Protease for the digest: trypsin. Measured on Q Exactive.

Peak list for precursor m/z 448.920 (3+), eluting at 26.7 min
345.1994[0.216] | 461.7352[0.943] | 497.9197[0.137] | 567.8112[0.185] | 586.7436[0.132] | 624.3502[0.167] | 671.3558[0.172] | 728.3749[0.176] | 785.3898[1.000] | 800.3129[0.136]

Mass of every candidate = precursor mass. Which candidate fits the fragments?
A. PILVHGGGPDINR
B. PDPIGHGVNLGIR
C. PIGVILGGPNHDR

A
The b and y ion matches total 6 for A, 1 for B and 2 for C.

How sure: high
Ions assigned: y9++ at 461.7352, y11++ at 567.8112, y12++ at 624.3502, y6+ at 671.3558, y7+ at 728.3749, y8+ at 785.3898